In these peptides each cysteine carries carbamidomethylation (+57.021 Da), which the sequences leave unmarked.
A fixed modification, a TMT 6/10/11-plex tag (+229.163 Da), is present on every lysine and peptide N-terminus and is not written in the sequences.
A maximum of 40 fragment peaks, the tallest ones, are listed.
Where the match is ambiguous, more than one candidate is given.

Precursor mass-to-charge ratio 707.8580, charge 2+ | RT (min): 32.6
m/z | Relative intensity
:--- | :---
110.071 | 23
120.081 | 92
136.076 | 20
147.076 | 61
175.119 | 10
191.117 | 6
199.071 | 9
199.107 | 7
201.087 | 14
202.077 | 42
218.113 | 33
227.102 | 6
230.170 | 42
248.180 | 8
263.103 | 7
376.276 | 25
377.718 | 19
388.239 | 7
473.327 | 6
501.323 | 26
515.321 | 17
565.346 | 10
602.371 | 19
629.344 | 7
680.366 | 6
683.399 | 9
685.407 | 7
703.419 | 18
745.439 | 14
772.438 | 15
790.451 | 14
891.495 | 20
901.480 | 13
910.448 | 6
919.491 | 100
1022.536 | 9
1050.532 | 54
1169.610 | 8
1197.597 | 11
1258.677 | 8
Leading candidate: TGITTSEMFAQ [confident]
Formula: C58[13C]4H100N13[15N]O21S; Calculated mass: 1413.7013 Da; Backbone bonds with an ion: 9 of 10; Observed mass: 1413.701 Da; Termini: one end was not made by the enzyme
Labelled peaks: 120.081: immonium F | 147.076: y1 | 201.087: y2-NH3 | 218.113: y2 | 230.170: cleaved tag | 388.239: b2 | 473.327: a3 | 501.323: b3 | 602.371: b4 | 685.407: b5-H2O | 703.419: b5 | 772.438: b6-H2O | 790.451: b6 | 891.495: a7 | 901.480: b7-H2O | 919.491: b7 | 1022.536: a8 | 1050.532: b8 | 1169.610: a9 | 1197.597: b9

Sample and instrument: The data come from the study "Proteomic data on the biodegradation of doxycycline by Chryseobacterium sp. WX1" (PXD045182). The analysed material came from Chryseobacterium sp. P567. Sample conditions: strain: WX1; material: cells; time: 24 h; medium: doxycycline degradation medium. The enzyme used for digestion was trypsin. Run on Orbitrap Exploris 480, fragmented with HCD.